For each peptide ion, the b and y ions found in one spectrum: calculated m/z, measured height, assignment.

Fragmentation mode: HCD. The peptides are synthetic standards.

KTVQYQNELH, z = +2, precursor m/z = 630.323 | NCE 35
(156.077 100) "y1" / (230.150 7) "b2" / (269.161 19) "y2" / (310.674 1) "b5^2" / (329.218 4) "b3" /
(374.703 1) "b6^2" / (398.203 4) "y3" / (402.188 1) "y6^2" / (431.725 1) "b7^2" / (457.277 3) "b4" /
(466.217 1) "y7^2" / (496.246 2) "b8^2" / (512.246 10) "y4" / (620.340 4) "b5" / (640.305 5) "y5" /
(748.399 4) "b6" / (803.368 17) "y6" / (862.442 4) "b7" / (931.427 7) "y7" / (991.484 9) "b8" /
(1030.495 11) "y8" / (1104.568 7) "b9" / (1131.543 8) "y9"

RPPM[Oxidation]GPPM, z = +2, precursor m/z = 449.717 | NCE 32
(150.058 1) "y1" / (247.111 34) "y2" / (249.628 12) "b4^2" / (254.161 16) "b2" / (278.139 22) "b5^2" /
(326.665 72) "b6^2" / (344.164 21) "y3" / (351.214 2) "b3" / (375.192 41) "b7^2" / (401.185 5) "y4" /
(498.249 18) "b4" / (555.271 100) "b5" / (645.273 3) "y6" / (652.324 16) "b6" / (742.326 1) "y7"

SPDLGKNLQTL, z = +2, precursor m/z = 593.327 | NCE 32
(132.102 18) "y1" / (185.092 35) "b2" / (233.150 70) "y2" / (300.119 100) "b3" / (356.685 1) "b7^2" /
(361.208 4) "y3" / (413.203 21) "b4" / (470.225 7) "b5" / (477.256 7) "b9^2" / (527.780 7) "b10^2" /
(549.811 11) "y10^2" / (588.335 1) "y5" / (598.320 9) "b6" / (712.362 13) "b7" / (716.430 6) "y6" /
(773.452 43) "y7" / (825.446 25) "b8" / (886.536 18) "y8" / (953.505 26) "b9" / (1001.563 23) "y9" /
(1054.553 4) "b10" / (1098.615 1) "y10"

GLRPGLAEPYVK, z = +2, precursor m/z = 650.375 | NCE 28
(147.113 79) "y1" / (246.181 36) "y2" / (327.214 17) "b3" / (397.730 11) "b8^2" / (446.256 26) "b9^2" /
(506.297 55) "y4" / (527.788 22) "b10^2" / (577.322 16) "b11^2" / (794.452 100) "b8" / (973.535 22) "y9" /
(1054.568 76) "b10" / (1153.636 54) "b11"

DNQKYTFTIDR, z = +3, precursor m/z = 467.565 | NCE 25
(175.119 12) "y1" / (202.119 3) "y3^2" / (230.077 9) "b2" / (252.642 14) "y4^2" / (290.146 19) "y2" /
(326.177 9) "y5^2" / (358.136 5) "b3" / (375.674 7) "b6^2" / (376.701 1) "y6^2" / (403.230 50) "y3" /
(486.231 4) "b4" / (499.733 2) "b8^2" / (504.278 100) "y4" / (522.280 6) "y8^2" / (586.309 4) "y9^2" /
(643.330 2) "y10^2" / (649.294 8) "b5" / (651.346 35) "y5" / (750.342 22) "b6" / (752.394 8) "y6" /
(897.410 6) "b7" / (915.457 7) "y7" / (998.458 1) "b8"